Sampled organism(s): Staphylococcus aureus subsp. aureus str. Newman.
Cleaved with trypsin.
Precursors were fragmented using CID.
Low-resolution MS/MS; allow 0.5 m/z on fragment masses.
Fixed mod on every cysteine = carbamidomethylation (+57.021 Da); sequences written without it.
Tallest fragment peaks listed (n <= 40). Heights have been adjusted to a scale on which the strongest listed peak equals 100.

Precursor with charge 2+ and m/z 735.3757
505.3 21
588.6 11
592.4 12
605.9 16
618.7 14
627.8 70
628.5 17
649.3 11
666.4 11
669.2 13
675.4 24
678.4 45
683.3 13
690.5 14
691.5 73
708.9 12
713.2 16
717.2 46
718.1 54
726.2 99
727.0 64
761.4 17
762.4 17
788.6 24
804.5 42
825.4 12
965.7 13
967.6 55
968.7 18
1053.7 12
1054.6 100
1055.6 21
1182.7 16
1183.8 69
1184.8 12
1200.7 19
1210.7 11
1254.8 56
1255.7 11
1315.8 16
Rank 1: NTAESYLGEK[+8.0142]VDK[+8.0142] - confident, 99%
Modifications: a heavy SILAC label on K10 and a heavy SILAC label on K13 | Precursor error: -0.8 ppm | Intensity explained: 67% | Cleavages seen: 10 of 12 | Protein match: Chaperone protein DnaK (dnaK, A6QHC3) | Location: 99-111 | Organism: Staphylococcus aureus | Measured neutral mass: 1468.737 Da
Peak labels: {"y9": 1054.6, "precursor-H2O++": 726.2, "y6": 691.5, "y11++": 627.8, "y10": 1183.8, "y11": 1254.8, "y8": 967.6, "y12++": 678.4, "y7": 804.5, "y9 M+1": 1055.6, "y4": 505.3, "b11": 1200.7, "y8 M+1": 968.7, "b7-H2O": 761.4, "b7-NH3": 762.4, "b12": 1315.8, "b11-H2O": 1182.7, "y10 M+1": 1184.8, "b6": 666.4, "y11 M+1": 1255.7, "b6-NH3": 649.3}